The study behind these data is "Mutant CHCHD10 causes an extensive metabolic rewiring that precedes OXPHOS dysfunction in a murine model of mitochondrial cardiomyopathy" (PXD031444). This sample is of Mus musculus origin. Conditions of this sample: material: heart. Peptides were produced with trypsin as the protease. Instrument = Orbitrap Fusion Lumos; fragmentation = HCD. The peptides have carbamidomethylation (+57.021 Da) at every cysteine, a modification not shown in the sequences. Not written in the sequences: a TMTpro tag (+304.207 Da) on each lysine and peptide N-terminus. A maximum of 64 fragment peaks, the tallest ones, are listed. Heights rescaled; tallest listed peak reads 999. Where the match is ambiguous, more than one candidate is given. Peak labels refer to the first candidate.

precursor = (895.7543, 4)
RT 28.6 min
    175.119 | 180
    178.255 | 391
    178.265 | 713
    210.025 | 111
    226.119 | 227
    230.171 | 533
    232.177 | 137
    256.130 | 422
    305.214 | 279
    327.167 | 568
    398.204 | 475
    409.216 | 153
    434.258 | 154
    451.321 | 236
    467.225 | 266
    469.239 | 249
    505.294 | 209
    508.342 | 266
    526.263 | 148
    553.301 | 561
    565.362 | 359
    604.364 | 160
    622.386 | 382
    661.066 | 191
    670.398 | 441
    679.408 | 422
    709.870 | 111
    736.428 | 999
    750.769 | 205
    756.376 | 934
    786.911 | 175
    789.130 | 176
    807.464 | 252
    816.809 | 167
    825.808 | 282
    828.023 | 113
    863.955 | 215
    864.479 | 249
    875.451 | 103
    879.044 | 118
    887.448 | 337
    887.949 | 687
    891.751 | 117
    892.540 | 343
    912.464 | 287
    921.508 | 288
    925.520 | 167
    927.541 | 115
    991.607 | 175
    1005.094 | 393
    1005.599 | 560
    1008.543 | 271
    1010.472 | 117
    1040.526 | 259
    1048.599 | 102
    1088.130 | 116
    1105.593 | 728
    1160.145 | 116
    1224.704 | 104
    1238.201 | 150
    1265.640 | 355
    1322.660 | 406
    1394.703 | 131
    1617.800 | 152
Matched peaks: {"y1 +K": 451.32, "y2 +G": 508.34, "y3 +G": 565.36, "y4 +G": 622.39, "y5 +G": 679.41, "y6 +G": 736.43, "y7 +A": 807.46, "y8 +G": 864.48, "y9 +G": 921.51, "y10 +S": 1008.54, "y11 +P": 1105.59, "y11(2+)": 553.30, "b1 +E": 434.26, "b2 +A": 505.29, "b3 +V": 604.36, "b7(2+)": 828.02, "b8(2+) +E": 892.54, "b10(2+) +PQ": 1005.09, "b10(3+)": 670.40, "b13(3+) +PSG": 750.77, "b15(2+) +PQ": 1238.20, "b15(3+)": 825.81, "b12-H2O(2+)": 1088.13, "int(PQ)": 226.12, "int(PQPSG)": 467.23, "tag ion": 305.21, "b10(2+)+i": 1005.60}
Shortlist:
#1 EAVGEKKEPQPSGPQPSGGAGGGGGK (high)
Molecular formula: C130[13C]28H259N35[15N]8O49 | Precursor mass error: +2.3 ppm | Cleavages seen: 18 of 25 | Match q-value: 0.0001 | Protein match: Mitochondrial inner membrane m-AAA protease component AFG3L2 (Afg3l2, Q8JZQ2) | Location: 91-116 | Organism: Mus musculus | Precursor neutral mass: 3578.988 Da